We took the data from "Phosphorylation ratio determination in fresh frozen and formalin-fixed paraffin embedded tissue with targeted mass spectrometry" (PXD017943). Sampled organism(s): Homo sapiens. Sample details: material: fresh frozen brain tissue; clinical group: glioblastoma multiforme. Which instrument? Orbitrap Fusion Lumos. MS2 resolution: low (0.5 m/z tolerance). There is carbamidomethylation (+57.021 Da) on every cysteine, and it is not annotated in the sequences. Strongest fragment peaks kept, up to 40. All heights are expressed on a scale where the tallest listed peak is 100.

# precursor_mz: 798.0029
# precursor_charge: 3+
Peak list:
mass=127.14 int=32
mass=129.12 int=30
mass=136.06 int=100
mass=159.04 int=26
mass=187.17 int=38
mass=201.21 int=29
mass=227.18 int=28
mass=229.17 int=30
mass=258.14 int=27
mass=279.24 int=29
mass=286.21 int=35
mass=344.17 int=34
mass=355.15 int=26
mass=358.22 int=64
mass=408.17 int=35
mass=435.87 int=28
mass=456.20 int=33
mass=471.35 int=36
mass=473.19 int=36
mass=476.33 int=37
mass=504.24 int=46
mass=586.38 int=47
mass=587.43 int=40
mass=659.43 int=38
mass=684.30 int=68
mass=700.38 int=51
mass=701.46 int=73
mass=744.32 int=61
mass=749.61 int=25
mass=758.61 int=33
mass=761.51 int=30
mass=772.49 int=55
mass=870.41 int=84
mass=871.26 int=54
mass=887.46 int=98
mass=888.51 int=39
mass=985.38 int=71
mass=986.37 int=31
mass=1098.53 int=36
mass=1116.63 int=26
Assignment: VWTSGQVEEYDLDADDINS[+79.9663]R
Posterior probability: 0.99
Theoretical neutral mass: 2390.9904 Da; Mass error: -1.5 ppm; Intensity explained: 54%; Source protein: Aquaporin-1 (AQP1, P29972); Protein positions: 244-263; Taxon: Homo sapiens; Precursor neutral mass: 2390.987 Da; Order not fixed by the main ion series: V1-W2, T3-Q6, V7-D11, A14-D15, D16-I17, N18-R20
Labelled peaks: Y immonium 136.06 | W immonium 159.04 | a2 258.14 | b2 286.21 | y3-H3PO4 358.22 | y7++ 435.87 | y3 456.20 | y4-H3PO4 471.35 | y5-H3PO4 586.38 | b6 659.43 | y5 684.30 | y7-H3PO4 772.49 | y7 870.41 | y7 isotope 871.26 | b8 or y8-H3PO4 887.46 | y8 985.38 | y8 isotope 986.37 | y9 1098.53